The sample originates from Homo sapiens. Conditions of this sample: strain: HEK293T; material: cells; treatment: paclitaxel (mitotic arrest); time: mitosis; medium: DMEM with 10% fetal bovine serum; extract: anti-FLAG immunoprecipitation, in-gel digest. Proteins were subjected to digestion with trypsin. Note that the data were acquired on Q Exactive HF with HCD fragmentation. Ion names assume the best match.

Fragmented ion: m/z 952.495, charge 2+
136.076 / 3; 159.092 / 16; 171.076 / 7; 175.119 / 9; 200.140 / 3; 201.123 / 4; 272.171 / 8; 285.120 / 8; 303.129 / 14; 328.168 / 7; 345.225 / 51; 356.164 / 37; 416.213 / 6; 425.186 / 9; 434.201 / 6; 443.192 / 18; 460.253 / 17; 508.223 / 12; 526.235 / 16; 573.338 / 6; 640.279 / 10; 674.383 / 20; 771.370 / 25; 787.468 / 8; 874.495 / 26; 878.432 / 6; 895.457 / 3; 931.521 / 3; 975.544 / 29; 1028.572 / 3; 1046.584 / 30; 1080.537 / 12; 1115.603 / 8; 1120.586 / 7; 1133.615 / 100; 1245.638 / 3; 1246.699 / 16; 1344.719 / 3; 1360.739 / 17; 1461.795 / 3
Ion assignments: y(11) (1133.62), y(3) (345.23), b(3) (356.16), y(10) (1046.58), y(9) (975.54), y(8) (874.50), b(7) (771.37), y(6) (674.38), b(4) (443.19), y(13) (1360.74), y(4) (460.25), y(12) (1246.70), b(5)-18 (526.24), STN internal (303.13), b(6)-18 (640.28), y(1) (175.12), b(4)-18 (425.19), STN-18 internal (285.12), y(11)-18 (1115.60), y(7) (787.47), a(3) (328.17), ISTN internal (416.21), y(5) (573.34), IS internal (201.12), y(14) (1461.80), y(10)-18 (1028.57)
Putative IDs:
- C[Pyro-carbamidomethyl]VISTNISATSLTIDGIR (likely)
Neutral mass: 1902.975 Da